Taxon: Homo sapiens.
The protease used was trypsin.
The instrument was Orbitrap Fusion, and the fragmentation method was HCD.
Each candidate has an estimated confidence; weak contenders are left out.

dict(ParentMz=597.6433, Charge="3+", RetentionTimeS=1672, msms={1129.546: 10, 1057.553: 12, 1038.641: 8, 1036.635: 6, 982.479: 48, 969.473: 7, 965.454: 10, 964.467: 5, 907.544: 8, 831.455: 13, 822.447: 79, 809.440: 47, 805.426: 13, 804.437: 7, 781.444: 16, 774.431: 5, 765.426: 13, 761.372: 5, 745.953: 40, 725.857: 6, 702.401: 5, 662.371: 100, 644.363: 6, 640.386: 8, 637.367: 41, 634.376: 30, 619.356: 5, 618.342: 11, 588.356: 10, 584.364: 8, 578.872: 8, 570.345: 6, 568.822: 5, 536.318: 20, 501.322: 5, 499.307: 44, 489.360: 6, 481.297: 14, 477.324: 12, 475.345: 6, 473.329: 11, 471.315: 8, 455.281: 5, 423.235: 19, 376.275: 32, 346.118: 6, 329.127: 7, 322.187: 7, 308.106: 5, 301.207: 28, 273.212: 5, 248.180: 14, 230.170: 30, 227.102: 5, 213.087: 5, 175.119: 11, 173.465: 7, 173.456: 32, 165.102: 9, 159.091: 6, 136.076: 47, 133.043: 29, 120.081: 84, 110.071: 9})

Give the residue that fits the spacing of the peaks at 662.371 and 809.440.
Between the peaks lies a gap of 147.069, matching phenylalanine (F), for which the residue mass is 147.068.

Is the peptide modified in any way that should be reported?
Yes. Mods: a TMT 6/10/11-plex tag on the N-terminus and carbamidomethylation on C6.

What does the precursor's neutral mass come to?
Multiplying (m/z − 1.00728) by 3 gives a neutral mass of 1789.908 Da.

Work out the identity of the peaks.
y1+ +R (175.119), y2+ +F (322.187), y3+ +T (423.235), y4+ +L (536.318), y5+ +T (637.367), y6+ +Q (765.426), y7+ +G (822.447), y8+ +C(cam) (982.479), y9+ +F (1129.546), b1+ +(tmt)-A (301.207), b3+ +PT (499.307), b4+ +Y (662.371), b5+ +F (809.440), b6+ +C(cam) (969.473), y5-H2O+ (619.356), y7-H2O+ (804.437), y7-NH3+ (805.426), y8-H2O+ (964.467), y8-NH3+ (965.454), b3-H2O+ (481.297), b4-H2O+ (644.363), a1+ (273.212), a3+ (471.315), a4+ (634.376), a5+ (781.444), int(FC(cam)) (308.106), int(C(cam)GQ) (346.118), imm. F (120.081), imm. C(cam) (133.043), imm. Y (136.076), cleaved tag (230.170)

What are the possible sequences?
(tmt)-APTYFC(cam)GQTLTFR (near certain, 99%)

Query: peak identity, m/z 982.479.
The identity of the m/z 982.479 peak is y8+: the last 8 residues (CGQTLTFR), charge 1+.

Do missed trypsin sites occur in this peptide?
No, none.

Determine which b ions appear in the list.
b1, b3, b4, b5 and b6.

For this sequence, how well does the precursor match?
Referenced to the computed m/z of 597.6414, the error is +3.1 ppm.